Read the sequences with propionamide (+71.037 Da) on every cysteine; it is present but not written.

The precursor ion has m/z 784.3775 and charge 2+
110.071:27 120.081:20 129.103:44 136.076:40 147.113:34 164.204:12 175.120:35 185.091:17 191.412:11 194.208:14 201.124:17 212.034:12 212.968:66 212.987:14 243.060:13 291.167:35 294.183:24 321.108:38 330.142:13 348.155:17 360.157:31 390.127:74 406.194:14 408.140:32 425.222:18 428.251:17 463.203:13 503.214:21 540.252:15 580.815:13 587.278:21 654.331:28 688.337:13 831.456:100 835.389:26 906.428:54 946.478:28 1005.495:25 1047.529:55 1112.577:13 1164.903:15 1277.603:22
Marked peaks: 147.113 -> y1+, 291.167 -> y3+, 406.194 -> y4+, 831.456 -> y8+, 946.478 -> y9+, 1047.529 -> y10+, 580.815 -> y11++, 321.108 -> b2+, 408.140 -> b3+, 1277.603 -> b11+, 129.103 -> y1-H2O+, 390.127 -> b3-H2O+, 503.214 -> b4-H2O+, 185.091 -> internal PS, 201.124 -> internal SL, 136.076 -> immonium Y
Match: [Formyl]-YESLTDPSKLDSGK (0.85)
Molecular formula: C67H106N16O27
Calculated monoisotopic mass: 1566.7413 Da
Matched intensity: 51%
Backbone bonds with an ion: 8 of 13
Measured neutral mass: 1566.740 Da
Residues the ladder does not order: Y1-E2, P7-L10, S12-G13

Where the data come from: Biological source: Bos taurus. Sample details: strain: German Holstein; material: kidney cortex and medulla; medium: total mixed ration, 15% crude protein. The protease used was trypsin. Measurements were performed with Q Exactive HF as the instrument.